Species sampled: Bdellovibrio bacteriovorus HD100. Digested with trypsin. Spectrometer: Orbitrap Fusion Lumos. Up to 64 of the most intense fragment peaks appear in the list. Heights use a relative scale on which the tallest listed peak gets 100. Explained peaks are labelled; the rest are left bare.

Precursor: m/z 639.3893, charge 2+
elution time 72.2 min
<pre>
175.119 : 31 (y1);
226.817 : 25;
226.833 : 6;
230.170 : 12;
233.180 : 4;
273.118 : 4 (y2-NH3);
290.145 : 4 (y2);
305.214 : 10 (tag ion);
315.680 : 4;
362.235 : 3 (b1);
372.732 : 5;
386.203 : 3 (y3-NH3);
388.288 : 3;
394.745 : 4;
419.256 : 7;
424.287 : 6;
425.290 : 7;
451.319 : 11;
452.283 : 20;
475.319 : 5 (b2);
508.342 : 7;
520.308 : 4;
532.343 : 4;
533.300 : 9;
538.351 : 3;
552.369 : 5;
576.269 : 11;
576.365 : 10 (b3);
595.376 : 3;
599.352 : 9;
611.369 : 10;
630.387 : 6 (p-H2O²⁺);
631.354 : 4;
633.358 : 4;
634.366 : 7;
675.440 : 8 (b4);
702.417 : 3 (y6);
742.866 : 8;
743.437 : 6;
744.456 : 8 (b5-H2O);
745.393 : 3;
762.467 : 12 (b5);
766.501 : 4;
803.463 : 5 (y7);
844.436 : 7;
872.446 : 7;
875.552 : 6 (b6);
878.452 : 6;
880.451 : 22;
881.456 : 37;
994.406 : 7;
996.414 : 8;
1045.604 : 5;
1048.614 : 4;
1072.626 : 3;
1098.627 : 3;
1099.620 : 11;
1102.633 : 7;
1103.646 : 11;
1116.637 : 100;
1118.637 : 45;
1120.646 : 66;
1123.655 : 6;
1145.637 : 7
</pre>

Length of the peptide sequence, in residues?
It contains 9 residues.

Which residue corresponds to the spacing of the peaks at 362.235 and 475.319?
Observed 113.084, residue mass 113.084, matched to leucine or isoleucine (L/I).

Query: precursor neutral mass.
1276.764 Da, from (m/z − 1.00728) × 2.

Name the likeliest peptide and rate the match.
(+304.21)-GLTVSLLDR
Match confidence: 0.99
Alternative assignments: none close

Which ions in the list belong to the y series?
y1, y2, y6 and y7.

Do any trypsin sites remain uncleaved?
Count: 0.

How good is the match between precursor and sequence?
Using the theoretical m/z of 639.3910, one obtains an error of -2.7 ppm.